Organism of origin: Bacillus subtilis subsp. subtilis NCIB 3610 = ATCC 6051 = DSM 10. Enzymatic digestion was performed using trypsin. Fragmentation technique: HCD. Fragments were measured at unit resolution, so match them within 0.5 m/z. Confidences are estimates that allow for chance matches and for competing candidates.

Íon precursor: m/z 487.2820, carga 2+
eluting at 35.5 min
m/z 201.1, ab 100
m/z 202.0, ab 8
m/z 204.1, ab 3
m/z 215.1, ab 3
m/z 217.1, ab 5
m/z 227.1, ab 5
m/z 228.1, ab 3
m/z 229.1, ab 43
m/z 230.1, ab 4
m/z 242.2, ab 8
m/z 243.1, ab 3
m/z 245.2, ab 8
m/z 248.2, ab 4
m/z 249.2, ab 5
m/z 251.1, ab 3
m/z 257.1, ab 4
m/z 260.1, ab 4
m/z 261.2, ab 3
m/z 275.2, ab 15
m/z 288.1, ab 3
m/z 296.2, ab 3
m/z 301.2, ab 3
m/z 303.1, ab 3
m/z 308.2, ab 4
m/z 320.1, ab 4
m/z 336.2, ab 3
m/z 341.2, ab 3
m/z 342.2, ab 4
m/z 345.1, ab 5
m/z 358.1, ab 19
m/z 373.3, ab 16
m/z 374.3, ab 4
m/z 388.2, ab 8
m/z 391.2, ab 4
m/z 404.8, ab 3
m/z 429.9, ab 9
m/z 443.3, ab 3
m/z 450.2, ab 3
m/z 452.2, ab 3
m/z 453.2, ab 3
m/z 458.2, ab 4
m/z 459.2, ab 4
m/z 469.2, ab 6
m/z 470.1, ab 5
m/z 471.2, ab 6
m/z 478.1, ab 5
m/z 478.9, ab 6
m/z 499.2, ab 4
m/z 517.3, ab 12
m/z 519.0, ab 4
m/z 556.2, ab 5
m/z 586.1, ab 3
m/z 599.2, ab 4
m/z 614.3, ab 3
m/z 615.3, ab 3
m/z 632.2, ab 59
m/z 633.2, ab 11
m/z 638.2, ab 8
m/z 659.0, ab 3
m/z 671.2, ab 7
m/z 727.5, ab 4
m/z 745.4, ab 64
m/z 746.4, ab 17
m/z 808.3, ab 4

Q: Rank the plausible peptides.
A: {"DLIDELKK": 0.99}

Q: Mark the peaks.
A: 275.2 = y2, 388.2 = y3, 517.3 = y4, 632.2 = y5, 745.4 = y6, 373.3 = y6^2+, 429.9 = y7^2+, 229.1 = b2, 342.2 = b3, 257.1 = y2-H2O, 499.2 = y4-H2O, 614.3 = y5-H2O, 615.3 = y5-NH3, 727.5 = y6-H2O, 201.1 = a2, 633.2 = y5 isotope, 746.4 = y6 isotope

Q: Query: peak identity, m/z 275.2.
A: The m/z 275.2 peak is y2, meaning the last 2 residues (KK), charge 1+.

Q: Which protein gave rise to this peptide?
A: ESX secretion system protein YueB (yueB, O32101), residues 213 to 220.